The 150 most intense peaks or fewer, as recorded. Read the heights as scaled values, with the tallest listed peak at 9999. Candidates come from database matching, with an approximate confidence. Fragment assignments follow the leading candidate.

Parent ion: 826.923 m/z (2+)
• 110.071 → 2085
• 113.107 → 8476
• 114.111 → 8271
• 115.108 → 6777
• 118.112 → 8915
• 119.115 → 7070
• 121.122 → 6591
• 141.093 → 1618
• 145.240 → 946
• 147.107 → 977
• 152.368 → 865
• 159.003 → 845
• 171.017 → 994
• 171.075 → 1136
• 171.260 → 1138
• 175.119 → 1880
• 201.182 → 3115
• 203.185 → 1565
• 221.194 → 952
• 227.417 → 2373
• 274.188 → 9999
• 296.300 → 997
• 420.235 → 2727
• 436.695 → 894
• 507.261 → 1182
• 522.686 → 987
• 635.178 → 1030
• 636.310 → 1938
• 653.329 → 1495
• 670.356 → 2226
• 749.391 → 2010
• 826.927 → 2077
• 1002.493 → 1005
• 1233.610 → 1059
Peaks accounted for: 113.107 -> reporter ion | 114.111 -> reporter ion | 115.108 -> reporter ion | 118.112 -> reporter ion | 119.115 -> reporter ion | 121.122 -> reporter ion | 175.119 -> y1 | 274.188 -> y2 | 420.235 -> b1 | 636.310 -> b3 | 653.329 -> y6-NH3 | 670.356 -> y6 | 749.391 -> b4 | 826.927 -> p++ | 1233.610 -> y11
Sequence: (+304.21)-DSELFSPPSDVR
Estimated confidence: 99%
PTMs: an iTRAQ 8-plex tag on the N-terminus
Theoretical neutral mass: 1651.8360 Da
Bond coverage: 6 of 11
Organism: Capra hircus
Measured neutral mass: 1651.831 Da

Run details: Organism of origin: Capra hircus. The sample: strain: Anhui white goat; material: ovary; itraq mix: prepubertal and pubertal ovaries. Proteins were subjected to digestion with trypsin. The mass spectrometer used for acquisition was Q Exactive HF.